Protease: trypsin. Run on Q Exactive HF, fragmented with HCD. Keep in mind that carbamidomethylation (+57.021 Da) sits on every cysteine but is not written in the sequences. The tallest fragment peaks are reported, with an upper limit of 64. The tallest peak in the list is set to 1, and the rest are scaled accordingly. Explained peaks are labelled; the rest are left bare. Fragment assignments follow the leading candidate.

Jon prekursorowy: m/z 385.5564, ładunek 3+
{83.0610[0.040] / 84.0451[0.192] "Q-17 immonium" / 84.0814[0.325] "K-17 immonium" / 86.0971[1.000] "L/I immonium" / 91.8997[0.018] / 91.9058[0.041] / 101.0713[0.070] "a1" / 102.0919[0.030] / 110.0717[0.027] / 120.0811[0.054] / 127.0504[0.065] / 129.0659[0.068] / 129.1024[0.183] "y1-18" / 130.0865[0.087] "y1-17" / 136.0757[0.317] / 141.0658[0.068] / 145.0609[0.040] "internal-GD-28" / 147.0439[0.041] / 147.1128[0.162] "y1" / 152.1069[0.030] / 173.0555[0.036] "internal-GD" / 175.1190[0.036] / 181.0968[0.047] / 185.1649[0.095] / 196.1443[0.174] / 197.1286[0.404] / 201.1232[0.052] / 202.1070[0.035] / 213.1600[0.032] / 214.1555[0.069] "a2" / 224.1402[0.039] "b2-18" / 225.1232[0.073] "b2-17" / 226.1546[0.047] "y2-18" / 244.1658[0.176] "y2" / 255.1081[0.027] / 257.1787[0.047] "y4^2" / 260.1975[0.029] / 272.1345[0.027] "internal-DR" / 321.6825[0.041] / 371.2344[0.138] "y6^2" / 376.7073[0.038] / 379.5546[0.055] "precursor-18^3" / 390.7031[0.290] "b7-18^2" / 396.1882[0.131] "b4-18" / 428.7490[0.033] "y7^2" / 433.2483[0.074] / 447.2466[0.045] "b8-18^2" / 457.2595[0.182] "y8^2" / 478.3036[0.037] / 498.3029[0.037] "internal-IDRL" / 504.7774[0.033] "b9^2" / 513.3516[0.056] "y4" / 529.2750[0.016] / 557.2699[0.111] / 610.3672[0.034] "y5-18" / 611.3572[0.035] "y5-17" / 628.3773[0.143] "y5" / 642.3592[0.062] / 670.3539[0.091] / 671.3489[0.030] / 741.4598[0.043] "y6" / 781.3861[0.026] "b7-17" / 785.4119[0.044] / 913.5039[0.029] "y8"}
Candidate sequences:
1) QLGDIDRLPK (99%)
Modified residues: none
Mass error: +1.6 ppm
Backbone bonds with an ion: 7 of 9
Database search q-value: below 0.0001
Neutral mass: 1153.647 Da